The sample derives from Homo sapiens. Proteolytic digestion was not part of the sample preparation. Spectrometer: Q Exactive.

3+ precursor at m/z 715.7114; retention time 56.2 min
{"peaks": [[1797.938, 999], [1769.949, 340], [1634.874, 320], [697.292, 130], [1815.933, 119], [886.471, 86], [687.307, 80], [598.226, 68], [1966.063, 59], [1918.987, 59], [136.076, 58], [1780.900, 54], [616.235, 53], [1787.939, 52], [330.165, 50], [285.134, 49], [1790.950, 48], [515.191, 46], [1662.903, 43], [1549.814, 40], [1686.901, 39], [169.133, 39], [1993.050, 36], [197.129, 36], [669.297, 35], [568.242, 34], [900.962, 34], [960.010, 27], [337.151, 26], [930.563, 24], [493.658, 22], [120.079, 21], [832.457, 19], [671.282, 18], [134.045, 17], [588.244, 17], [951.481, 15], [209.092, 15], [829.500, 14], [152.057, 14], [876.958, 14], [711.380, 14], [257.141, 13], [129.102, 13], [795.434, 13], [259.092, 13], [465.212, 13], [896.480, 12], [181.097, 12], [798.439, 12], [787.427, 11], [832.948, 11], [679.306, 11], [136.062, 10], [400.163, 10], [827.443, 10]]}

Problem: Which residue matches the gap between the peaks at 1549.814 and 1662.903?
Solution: The residue mass of leucine or isoleucine (L/I) is 113.084, which matches the gap of 113.089.

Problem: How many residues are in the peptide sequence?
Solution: Peptide length = 18 residues.

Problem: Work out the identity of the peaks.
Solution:
134.045 y1
330.165 y3
711.380 y12++
1549.814 y13
1662.903 y14
1790.950 y15
1918.987 y16
960.010 y16++
798.439 b13++
1815.933 b15
209.092 b2-H2O
337.151 b3-H2O
465.212 b4-H2O
1634.874 b14-H2O
1797.938 b15-H2O
169.133 int PV-CO
197.129 int PV
120.079 imm. F
136.076 imm. Y

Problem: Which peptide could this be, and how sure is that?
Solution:
- EPQQLQVRFLRAEGYPVD, 0.99

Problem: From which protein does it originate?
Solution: Integrin beta-7 (ITGB7, P26010), residues 136 to 153.

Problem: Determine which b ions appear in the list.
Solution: b13 and b15.